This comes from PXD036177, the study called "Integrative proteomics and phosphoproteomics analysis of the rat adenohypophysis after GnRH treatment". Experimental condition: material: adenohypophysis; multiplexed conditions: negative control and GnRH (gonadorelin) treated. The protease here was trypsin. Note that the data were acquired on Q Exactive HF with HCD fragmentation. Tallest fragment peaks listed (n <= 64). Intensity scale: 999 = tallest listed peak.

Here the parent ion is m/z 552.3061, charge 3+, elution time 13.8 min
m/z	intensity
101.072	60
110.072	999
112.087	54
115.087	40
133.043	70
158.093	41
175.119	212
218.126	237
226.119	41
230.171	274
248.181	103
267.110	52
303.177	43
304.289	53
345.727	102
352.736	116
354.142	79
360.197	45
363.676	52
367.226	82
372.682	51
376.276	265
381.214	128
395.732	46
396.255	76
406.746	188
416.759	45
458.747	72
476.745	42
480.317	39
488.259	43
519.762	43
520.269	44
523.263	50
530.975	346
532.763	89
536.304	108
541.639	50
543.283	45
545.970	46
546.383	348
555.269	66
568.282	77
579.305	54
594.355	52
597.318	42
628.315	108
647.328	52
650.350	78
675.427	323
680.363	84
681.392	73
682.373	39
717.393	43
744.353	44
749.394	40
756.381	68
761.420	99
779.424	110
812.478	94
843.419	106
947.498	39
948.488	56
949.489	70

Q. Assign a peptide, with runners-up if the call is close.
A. (+229.16)-M(+15.99)HETVHEGLK(+229.16)
Estimated probability: 99%

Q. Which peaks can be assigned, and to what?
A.
| m/z | ion |
|---|---|
| 110.07 | imm. H |
| 546.38 | y3+ |
| 530.98 | precursor-CH4SO+++ |
| 675.43 | y4+ |
| 230.17 | intact tag |
| 376.28 | y1+ |
| 406.75 | y5++ |
| 779.42 | b5-CH4SO+ |
| 843.42 | b5+ |
| 812.48 | y5+ |
| 680.36 | b4-CH4SO+ |
| 555.27 | b7++ |
| 363.68 | b4-H2O++ |
| 372.68 | b4++ |
| 744.35 | b4+ |

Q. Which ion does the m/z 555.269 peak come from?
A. m/z 555.269: b7++, the first 7 residues (MHETVHE), charge 2+.

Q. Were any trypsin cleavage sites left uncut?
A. Zero.

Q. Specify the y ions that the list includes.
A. y1, y3, y4 and y5.

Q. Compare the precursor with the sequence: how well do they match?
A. The calculated value is m/z 552.3044, and the resulting error is +3.0 ppm.